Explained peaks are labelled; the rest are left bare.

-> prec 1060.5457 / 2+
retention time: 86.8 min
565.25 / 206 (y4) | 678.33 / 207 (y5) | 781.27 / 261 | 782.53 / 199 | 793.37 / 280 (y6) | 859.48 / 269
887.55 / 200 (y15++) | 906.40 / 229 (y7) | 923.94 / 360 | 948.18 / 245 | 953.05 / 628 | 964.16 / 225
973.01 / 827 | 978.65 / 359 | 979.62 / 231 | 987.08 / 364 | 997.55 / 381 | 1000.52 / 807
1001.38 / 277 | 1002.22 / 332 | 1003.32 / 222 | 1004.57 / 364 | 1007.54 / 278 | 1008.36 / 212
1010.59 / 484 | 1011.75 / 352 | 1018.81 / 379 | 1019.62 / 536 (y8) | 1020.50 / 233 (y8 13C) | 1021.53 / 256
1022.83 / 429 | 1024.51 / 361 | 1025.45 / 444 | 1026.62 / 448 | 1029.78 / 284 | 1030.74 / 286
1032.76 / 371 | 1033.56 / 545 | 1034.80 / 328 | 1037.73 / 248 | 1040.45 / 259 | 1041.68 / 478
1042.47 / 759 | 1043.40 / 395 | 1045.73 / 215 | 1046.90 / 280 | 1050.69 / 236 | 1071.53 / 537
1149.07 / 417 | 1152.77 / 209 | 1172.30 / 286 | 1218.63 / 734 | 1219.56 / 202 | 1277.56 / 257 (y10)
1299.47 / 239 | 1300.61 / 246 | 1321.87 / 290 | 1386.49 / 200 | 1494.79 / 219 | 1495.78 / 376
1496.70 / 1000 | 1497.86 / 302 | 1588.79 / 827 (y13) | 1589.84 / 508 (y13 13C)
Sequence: TSASGQPTLEELLDIYNIR
Probability: 90%
Molecular formula: C92H150N24O33; Monoisotopic mass: 2119.0797 Da; Error: -1.4 ppm; Share of listed intensity explained: 15%; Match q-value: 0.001; Residues whose order the peaks leave open: T1-S4, G5-Q6, P7-L9, Y16-R19

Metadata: Enzymatic digestion was performed using trypsin. Peptides were fragmented with CID. Fragment m/z values are accurate only to about 0.5.